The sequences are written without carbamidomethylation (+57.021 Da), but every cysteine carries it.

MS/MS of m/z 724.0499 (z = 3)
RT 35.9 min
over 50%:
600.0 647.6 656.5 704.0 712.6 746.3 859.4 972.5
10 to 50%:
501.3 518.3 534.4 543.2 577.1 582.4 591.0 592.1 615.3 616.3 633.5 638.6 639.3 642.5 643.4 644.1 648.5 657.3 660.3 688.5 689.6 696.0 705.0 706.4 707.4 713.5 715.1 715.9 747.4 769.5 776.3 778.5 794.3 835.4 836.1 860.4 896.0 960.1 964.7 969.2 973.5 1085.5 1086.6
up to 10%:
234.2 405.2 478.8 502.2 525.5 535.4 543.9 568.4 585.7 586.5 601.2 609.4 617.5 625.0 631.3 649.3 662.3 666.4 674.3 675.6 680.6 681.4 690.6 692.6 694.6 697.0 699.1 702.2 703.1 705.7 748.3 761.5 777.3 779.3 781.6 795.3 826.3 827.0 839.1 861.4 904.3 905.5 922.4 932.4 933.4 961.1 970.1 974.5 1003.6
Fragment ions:
y2: 234.2
y5: 501.3
y5 13C: 502.2
b9-H2O(2+) or y10-H2O(2+): 534.4
b9(2+) or y10(2+): 543.2
b10(2+): 600.0
y6: 615.3
y6 13C: 616.3
y11(2+): 625.0
y17(3+): 643.4
b11(2+): 656.5
b12-H2O(2+): 704.0
b12(2+): 712.6
y7: 746.3
y7 13C: 747.4
b13-H2O(2+): 769.5
b7-H2O: 776.3
b13(2+): 778.5
y14(2+): 781.6
b7: 794.3
b7 13C: 795.3
b14(2+): 835.4
y8: 859.4
y8 13C: 860.4
y16(2+): 896.0
b8: 922.4
b17-H2O(2+): 960.1
y17(2+): 964.7
b17(2+): 969.2
y9: 972.5
y9 13C: 973.5
y10 or b9: 1085.5
Leading candidate: ELHDNGQKYLIIMNPGISK (very strong, 99%)
Mods: none | Chemical formula: C96H156N26O29S | Error: +1.2 ppm

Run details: Acquisition: CID on Orbitrap Fusion ETD. Expect fragment mass errors of up to 0.5 m/z. These are synthetic peptides, not a digest.